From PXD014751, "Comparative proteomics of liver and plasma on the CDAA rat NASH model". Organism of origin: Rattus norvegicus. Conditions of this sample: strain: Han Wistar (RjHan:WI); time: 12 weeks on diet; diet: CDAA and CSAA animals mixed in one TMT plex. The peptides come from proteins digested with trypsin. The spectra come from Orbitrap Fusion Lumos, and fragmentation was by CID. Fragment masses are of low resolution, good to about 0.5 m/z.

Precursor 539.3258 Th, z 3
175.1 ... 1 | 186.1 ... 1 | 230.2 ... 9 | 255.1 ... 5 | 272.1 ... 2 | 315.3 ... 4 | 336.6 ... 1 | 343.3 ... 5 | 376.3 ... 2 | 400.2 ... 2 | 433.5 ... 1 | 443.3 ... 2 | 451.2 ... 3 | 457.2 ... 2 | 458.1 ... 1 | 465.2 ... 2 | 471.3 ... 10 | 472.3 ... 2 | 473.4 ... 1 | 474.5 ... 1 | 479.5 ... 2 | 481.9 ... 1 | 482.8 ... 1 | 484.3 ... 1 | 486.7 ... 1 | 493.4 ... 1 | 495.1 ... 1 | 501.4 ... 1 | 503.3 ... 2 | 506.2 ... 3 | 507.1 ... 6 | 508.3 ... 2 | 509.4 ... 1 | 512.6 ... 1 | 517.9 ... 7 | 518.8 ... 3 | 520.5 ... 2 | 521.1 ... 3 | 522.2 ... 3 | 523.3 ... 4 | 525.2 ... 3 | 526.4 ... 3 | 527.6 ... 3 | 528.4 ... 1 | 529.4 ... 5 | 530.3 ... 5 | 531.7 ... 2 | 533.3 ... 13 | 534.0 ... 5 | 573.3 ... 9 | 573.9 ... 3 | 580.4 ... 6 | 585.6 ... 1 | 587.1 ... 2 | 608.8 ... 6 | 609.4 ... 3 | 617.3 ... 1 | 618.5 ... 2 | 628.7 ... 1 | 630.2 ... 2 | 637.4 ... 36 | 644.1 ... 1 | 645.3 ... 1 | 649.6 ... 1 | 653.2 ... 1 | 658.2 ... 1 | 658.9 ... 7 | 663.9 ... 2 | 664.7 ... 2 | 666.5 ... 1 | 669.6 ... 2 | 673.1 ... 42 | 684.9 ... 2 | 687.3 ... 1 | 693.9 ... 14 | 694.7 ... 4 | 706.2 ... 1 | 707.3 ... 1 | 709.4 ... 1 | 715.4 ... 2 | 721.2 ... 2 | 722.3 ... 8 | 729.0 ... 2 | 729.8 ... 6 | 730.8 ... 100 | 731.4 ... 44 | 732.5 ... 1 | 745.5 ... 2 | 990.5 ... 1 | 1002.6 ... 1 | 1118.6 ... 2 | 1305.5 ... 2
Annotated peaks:
b9++ 673.1
y10++ 637.4
precursor-H2O+++ 533.3
b3+ 471.3
y8++ 573.3
b7++ 580.4
b1+ 343.3
y2-NH3+ 255.1
a1+ 315.3
y6++ 451.2
b9-H2O++ 663.9
b3+ isotope 472.3
Putative peptide: (+229.16)-IGAPFSK(+229.16)GQPR 99%
Modified residues: a TMT 6/10/11-plex tag on the N-terminus and a TMT 6/10/11-plex tag on K7
Molecular formula: C68[13C]8H124N18[15N]2O18
Theoretical neutral mass: 1614.9612 Da
Protein match: Arginase-1 (Arg1, P07824)
Termini: one end was not made by the enzyme